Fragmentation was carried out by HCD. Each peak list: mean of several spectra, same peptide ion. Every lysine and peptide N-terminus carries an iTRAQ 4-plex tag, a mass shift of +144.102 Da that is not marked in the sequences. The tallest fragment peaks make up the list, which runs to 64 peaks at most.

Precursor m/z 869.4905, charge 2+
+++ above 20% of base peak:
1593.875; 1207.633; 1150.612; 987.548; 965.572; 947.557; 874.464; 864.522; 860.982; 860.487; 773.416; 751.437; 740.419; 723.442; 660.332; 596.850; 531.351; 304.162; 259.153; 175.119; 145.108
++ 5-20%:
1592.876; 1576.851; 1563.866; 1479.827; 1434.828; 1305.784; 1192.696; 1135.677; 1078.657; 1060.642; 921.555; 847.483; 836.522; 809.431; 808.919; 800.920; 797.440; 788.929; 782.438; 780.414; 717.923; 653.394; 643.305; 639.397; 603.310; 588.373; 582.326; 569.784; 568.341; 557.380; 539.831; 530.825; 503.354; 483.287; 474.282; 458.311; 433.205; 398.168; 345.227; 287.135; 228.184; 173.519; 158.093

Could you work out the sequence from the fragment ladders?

For the precursor at m/z 869.4905 in charge state 2+, the neutral mass is 1736.966 Da.

Reading from the C-terminal end, the y series starts at water plus a proton (19.018):
y1 175.119: +156.101 = R
y2 304.162: +129.043 = E
y3 433.205: +129.043 = E
y5 603.310: +170.105 = maybe A + V, or G + L/I; order not shown
y6 660.332: +57.022 = G
y7 773.416: +113.084 = L/I
y8 874.464: +101.048 = T
y9 987.548: +113.084 = L/I
y10 1150.612: +163.064 = Y
y11 1207.633: +57.021 = G
y12 1479.827: +272.194 = K(+144.10)
From: last y ion; to: whole peptide (MH+); difference: 258.15 = N with the terminal +144.10

We read the b series from the N-terminus, starting from a proton (1.007):
b1 259.153: +258.146 = N with the terminal +144.10
b2 531.351: +272.198 = K(+144.10)
b3 588.373: +57.022 = G
b4 751.437: +163.064 = Y
b5 864.522: +113.085 = L/I
b6 965.572: +101.050 = T
b7 1078.657: +113.085 = L/I
b8 1135.677: +57.020 = G
b9 1192.696: +57.019 = G
b10 1305.784: +113.088 = L/I
b11 1434.828: +129.044 = E
b12 1563.866: +129.038 = E
How far from the last b ion to MH+ minus water? 156.10 = R

The assignment is NKGYLTIGGIEER, and calculation gives its mass as 1736.966 Da. Caveat: nothing in these steps tells L from I.

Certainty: very strong
Annotated peaks: whole tag (145.11), y_1-NH3 (158.09), y_1 (175.12), b_1 (259.15), y_2-NH3 (287.14), y_2 (304.16), y_3 (433.21), b_6-H2O++ (474.28), b_6++ (483.29), a_2 (503.35), b_7-H2O++ (530.83), b_2 (531.35), b_7++ (539.83), b_8++ (568.34), b_3 (588.37), b_9++ (596.85), y_5 (603.31), y_6-NH3 (643.31), b_10++ (653.39), y_6 (660.33), a_4 (723.44), y_12++ (740.42), b_4 (751.44), y_7 (773.42), b_12++ (782.44), a_5 (836.52), precursor-H2O++ (860.49), precursor-NH3++ (860.98), b_5 (864.52), y_8 (874.46), b_6-H2O (947.56), b_6 (965.57), y_9 (987.55), b_7-H2O (1060.64), b_7 (1078.66), b_8 (1135.68), y_10 (1150.61), b_9 (1192.70), y_11 (1207.63), b_10 (1305.78), b_11 (1434.83), y_12 (1479.83), b_12 (1563.87)